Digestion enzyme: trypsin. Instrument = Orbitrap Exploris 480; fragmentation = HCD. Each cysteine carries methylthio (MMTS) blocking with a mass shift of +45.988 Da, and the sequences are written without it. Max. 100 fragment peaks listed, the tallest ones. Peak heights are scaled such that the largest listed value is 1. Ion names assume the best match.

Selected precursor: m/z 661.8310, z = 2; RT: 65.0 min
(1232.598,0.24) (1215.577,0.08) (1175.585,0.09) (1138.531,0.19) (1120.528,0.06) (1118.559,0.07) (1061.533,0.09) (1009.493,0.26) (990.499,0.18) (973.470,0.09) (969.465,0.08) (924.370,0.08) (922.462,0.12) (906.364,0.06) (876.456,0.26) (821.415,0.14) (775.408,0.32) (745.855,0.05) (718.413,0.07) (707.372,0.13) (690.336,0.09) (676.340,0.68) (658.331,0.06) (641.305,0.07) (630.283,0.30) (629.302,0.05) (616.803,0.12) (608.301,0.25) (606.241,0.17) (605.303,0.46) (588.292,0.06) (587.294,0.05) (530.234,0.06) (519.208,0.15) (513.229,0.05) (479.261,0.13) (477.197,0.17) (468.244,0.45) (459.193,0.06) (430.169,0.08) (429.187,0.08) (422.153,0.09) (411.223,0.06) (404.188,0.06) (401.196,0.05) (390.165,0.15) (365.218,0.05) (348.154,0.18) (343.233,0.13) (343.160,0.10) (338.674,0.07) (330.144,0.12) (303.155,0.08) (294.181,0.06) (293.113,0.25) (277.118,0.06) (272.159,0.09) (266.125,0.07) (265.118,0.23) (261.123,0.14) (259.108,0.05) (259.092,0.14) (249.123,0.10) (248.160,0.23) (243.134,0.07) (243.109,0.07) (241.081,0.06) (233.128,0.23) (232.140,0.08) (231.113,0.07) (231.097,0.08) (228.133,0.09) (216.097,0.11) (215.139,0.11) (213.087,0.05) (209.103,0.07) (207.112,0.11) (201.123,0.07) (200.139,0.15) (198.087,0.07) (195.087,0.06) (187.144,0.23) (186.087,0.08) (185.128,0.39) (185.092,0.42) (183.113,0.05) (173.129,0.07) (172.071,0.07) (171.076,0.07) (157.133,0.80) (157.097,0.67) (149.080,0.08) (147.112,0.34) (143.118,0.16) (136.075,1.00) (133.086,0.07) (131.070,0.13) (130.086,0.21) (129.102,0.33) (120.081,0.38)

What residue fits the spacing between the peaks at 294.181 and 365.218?
Measured gap 71.037 versus residue mass 71.037: a match to alanine (A).

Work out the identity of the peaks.
- y1 +K, 147.11
- y2 +F, 294.18
- y3 +A, 365.22
- y4 +N, 479.26
- y5 +E, 608.30
- y6 +V, 707.37
- y7 +N, 821.42
- y8 +T, 922.46
- y9 +S, 1009.49
- y10 +E, 1138.53
- b2 +AL, 185.13
- y1-H2O, 129.10
- y1-NH3, 130.09
- y10-H2O, 1120.53
- a2, 157.13
- internal NVE, 343.16
- immonium F, 120.08

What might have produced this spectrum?
ALESTNVENAFK
ID confidence: 0.99
Also possible: none

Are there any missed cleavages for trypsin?
Missed cleavages: none.

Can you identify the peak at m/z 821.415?
m/z 821.415 is due to y7, that is, the last 7 residues (NVENAFK), charge 1+.

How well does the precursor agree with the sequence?
The mass error is -3.0 ppm, as the calculated m/z is 661.8330.